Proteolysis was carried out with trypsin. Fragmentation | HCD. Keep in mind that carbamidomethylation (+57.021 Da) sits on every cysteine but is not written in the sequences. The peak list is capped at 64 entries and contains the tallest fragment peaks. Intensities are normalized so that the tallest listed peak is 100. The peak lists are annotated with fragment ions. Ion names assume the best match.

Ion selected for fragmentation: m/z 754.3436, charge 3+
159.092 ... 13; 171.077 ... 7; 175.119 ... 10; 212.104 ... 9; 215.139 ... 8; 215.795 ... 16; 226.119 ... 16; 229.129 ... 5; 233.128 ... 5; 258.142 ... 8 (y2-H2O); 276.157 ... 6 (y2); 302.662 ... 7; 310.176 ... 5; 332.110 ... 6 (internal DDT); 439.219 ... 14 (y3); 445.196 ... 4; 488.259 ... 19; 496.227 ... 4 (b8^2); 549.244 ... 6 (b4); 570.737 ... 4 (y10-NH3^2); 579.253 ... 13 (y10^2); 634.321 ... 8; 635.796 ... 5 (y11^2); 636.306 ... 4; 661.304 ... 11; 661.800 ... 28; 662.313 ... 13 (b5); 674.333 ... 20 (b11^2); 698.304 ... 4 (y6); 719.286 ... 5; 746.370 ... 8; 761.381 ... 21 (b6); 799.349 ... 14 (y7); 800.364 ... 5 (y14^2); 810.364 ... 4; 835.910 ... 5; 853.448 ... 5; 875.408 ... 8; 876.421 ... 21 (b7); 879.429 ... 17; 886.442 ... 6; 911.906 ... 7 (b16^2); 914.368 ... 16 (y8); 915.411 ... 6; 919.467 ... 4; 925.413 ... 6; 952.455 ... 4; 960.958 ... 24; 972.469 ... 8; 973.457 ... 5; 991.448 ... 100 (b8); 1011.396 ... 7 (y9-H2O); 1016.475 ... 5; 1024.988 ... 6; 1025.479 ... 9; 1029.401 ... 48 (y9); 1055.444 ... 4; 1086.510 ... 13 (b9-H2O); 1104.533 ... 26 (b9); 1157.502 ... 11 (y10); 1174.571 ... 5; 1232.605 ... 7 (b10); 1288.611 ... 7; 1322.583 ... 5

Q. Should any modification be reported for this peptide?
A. Negative.

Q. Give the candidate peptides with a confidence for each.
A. YNRDLVDDIKDDTSGDYEK (secure, 99%)
Probably co-isolated: GGPQYSRPAPYGGPNSWGQQR (3+), giving y1 175.119, b3 212.104, y4 488.259, y7 875.408, y8 972.469, b11 1174.571, b13 1288.611